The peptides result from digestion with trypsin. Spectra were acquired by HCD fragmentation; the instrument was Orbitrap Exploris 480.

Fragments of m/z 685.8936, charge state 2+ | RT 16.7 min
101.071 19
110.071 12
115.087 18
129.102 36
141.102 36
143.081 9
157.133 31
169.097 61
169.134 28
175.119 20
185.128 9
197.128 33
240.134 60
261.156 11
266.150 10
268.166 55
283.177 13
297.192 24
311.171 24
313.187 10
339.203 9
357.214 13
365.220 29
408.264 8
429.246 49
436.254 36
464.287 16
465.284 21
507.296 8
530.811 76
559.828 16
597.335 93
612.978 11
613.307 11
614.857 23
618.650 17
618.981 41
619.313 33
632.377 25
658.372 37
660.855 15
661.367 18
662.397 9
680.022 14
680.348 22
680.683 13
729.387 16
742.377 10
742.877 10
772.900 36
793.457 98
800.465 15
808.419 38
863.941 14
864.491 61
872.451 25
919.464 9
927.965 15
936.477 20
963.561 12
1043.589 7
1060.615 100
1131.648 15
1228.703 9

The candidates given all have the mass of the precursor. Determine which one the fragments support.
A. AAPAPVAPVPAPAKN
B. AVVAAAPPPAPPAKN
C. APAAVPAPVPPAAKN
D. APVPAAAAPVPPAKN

A = AAPAPVAPVPAPAKN. Number of matched b and y ions: 15 for A, 3 for B, 11 for C and 9 for D.

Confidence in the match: very strong, 99%
Fragment annotation:
* 1060.615 = y11
* 793.457 = y8
* 597.335 = y6
* 530.811 = y11^2
* 864.491 = y9
* 240.134 = b3
* 268.166 = internal APV
* 429.246 = y4
* 436.254 = internal PAPVA
* 365.220 = internal PAPV
* 297.192 = internal PAK
* 311.171 = b4
* 614.857 = y13^2
* 465.284 = internal PAPAK
* 115.087 = a2
* 464.287 = internal PVAPV
* 1131.648 = y12
* 283.177 = a4
* 963.561 = y10
* 261.156 = y2
* 266.150 = internal PAP
* 143.081 = b2
* 1228.703 = y13
* 339.203 = internal APVA
* 507.296 = b6
* 1043.589 = y11-NH3